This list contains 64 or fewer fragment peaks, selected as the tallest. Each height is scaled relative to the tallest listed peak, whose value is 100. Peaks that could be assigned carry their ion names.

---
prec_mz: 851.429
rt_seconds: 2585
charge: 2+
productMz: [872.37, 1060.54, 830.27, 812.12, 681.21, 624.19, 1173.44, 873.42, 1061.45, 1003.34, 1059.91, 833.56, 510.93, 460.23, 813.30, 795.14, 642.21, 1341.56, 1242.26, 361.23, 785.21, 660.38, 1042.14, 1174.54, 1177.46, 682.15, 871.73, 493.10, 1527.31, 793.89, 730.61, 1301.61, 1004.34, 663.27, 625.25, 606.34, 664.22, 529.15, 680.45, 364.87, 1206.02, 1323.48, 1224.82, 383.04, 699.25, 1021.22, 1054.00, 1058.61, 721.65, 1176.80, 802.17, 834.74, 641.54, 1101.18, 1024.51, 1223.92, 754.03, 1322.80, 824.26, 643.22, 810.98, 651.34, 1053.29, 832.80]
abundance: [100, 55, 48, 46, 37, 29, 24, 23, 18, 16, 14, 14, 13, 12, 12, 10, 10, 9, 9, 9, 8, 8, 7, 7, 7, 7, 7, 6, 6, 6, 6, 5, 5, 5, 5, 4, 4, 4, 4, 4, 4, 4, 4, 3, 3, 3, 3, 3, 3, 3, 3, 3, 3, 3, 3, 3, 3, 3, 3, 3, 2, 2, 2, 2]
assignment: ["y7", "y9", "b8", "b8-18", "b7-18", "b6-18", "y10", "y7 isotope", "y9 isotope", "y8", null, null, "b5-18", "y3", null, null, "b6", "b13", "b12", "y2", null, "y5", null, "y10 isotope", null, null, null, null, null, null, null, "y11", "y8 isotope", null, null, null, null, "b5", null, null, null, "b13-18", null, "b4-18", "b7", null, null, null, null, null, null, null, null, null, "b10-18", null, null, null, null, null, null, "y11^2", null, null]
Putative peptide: ELGTQLGMPDSIVWR
Certainty: probable
Modifications: none
Formula: C75H120N20O23S
Theoretical neutral mass: 1700.8556 Da
Intensity explained: 73%
Bonds covered: 8 of 14
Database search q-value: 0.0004
Protein: GMP synthase [glutamine-hydrolyzing] (guaA, A0A2T5IMV0)
Position in protein: 378-392
Protein's organism: Trichococcus patagoniensis
Precursor neutral mass: 1700.843 Da
Order not fixed by the main ion series: E1-T4, P9-D10, S11-I12, W14-R15

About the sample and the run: In terms of species, the sample is from Trichococcus patagoniensis. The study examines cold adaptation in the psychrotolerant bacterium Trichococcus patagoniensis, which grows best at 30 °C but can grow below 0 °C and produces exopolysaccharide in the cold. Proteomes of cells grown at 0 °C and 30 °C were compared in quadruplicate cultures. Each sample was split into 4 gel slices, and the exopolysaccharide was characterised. Sample details: strain: DSM 18806T; material: cells; treatment: growth at 30 °C; extract: French press lysate, in-gel tryptic digest; fraction: gel slice b. The enzyme used for digestion was trypsin. Recorded with CID fragmentation (instrument: LTQ Orbitrap). Fragments were measured at unit resolution, so match them within 0.5 m/z.